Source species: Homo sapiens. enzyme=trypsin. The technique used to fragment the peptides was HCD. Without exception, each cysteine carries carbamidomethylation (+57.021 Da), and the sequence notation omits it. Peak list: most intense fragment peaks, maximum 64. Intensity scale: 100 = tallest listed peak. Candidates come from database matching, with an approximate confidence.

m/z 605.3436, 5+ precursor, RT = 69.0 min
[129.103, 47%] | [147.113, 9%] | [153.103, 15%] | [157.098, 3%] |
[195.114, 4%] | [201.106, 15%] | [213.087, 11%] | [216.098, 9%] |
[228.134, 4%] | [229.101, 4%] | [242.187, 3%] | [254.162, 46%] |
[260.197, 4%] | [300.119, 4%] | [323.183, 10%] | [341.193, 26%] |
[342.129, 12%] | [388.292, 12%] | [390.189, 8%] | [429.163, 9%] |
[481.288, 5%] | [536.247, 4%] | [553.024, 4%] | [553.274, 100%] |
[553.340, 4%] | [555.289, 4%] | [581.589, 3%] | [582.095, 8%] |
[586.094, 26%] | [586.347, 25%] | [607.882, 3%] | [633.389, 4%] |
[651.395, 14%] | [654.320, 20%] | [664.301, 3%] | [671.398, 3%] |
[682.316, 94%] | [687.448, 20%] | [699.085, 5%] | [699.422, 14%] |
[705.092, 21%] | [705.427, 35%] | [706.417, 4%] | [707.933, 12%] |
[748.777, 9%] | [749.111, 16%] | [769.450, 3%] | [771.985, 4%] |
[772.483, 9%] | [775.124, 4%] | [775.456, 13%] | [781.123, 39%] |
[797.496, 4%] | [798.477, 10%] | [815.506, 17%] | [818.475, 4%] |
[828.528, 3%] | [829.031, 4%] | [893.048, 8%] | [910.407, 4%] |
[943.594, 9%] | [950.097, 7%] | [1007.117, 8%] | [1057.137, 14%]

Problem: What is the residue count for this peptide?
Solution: Residues: 27.

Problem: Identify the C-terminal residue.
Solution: That is lysine (K).

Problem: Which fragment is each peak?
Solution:
- 147.113: y1
- 260.197: y2
- 388.292: y3
- 687.448: y6
- 815.506: y7
- 943.594: y8
- 607.882: y11++
- 651.395: y12++
- 707.933: y13++
- 771.985: y14++
- 828.528: y15++
- 893.048: y16++
- 1057.137: y19++
- 705.092: y19+++
- 748.777: y20+++
- 781.123: y21+++
- 254.162: b2
- 341.193: b3
- 553.274: b5
- 682.316: b6
- 390.189: b7++
- 910.407: b8
- 129.103: y1-H2O
- 242.187: y2-H2O
- 797.496: y7-H2O
- 798.477: y7-NH3
- 699.422: y13-NH3++
- 323.183: b3-H2O
- 536.247: b5-NH3
- 664.301: b6-H2O
- 654.320: a6
- 201.106: internal-PM-CO
- 213.087: internal-PD
- 216.098: internal-TN
- 228.134: internal-NL
- 229.101: internal-PM
- 300.119: internal-SPD
- 342.129: internal-PDE
- 429.163: internal-SPDE
- 705.427: y19+++ 13C
- 749.111: y20+++ 13C
- 829.031: y15++ 13C

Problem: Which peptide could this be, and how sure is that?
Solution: RPSPDEPMTNLELKISASLKQALDKLK
Confidence: fairly high

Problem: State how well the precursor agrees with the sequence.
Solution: Expected m/z 605.3379; deviation +9.4 ppm.

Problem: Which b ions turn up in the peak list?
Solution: b2, b3, b5, b6, b7 and b8.

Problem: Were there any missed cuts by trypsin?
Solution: 3, on the C-terminal side of K14, K20 and K25.

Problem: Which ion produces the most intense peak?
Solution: The ion at m/z 553.274 is b5, corresponding to the first 5 residues (RPSPD), charge 1+.